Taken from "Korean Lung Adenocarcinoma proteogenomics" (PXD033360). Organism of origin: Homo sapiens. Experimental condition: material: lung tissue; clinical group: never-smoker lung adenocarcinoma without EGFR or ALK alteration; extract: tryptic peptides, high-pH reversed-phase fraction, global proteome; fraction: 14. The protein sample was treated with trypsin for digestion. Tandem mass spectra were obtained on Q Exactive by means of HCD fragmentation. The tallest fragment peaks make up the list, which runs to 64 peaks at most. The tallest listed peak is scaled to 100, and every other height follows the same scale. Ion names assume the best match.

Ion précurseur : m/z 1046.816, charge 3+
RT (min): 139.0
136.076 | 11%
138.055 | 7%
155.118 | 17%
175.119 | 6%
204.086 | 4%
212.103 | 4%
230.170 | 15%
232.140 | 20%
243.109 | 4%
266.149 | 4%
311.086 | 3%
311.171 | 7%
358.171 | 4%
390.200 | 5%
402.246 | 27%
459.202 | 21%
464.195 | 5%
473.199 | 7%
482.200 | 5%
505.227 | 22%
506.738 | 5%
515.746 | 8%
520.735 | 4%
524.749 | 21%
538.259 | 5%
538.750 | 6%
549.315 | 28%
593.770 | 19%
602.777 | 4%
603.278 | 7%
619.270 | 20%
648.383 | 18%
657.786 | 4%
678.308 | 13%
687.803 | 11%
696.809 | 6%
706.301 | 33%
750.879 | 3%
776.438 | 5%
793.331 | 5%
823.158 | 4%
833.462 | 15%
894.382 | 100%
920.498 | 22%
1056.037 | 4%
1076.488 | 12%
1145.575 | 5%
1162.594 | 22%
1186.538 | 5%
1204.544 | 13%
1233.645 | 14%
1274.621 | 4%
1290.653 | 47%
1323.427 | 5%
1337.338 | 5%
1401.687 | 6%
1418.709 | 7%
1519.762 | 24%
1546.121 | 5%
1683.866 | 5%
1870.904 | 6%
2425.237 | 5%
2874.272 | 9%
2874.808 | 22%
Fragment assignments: 175.119 y1 +R; 232.140 y2 +G; 402.246 y4 +GL; 549.315 y5 +F; 648.383 y6 +V; 776.438 y7 +Q; 833.462 y8 +G; 920.498 y9 +S; 1162.594 y11 +NQ; 1290.653 y13 +GA; 1418.709 y14 +Q; 1519.762 y15 +T; 390.200 b1 +[TMT6plex]-C[Carbamidomethyl]; 505.227 b2 +D; 619.270 b3 +N; 706.301 b4 +S; 793.331 b5 +S; 1145.575 y11-NH3; 1401.687 y14-NH3; 1076.488 b8-CH4SO; 1204.544 b9-CH4SO; 678.308 a4; 243.109 internal NQ; 358.171 internal TQGA; 136.076 Imm-Y; 230.170 intact tag
Proposed sequence: [TMT6plex]-C[Carbamidomethyl]DNSSM[Oxidation]SLQMGYTQGANQSGQVFGLGR
Probability: 85%
Close rivals: [TMT6plex]-C[Carbamidomethyl]DNSSMSLQM[Oxidation]GYTQGANQSGQVFGLGR, 10%
These differ only in where the modification sits.
Mods: a TMT 6/10/11-plex tag on the N-terminus, carbamidomethylation on C1 and oxidation on M6; Matched intensity: 52%; Bonds covered: 17 of 26; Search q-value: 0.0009; Protein's organism: Homo sapiens; Neutral mass: 3137.426 Da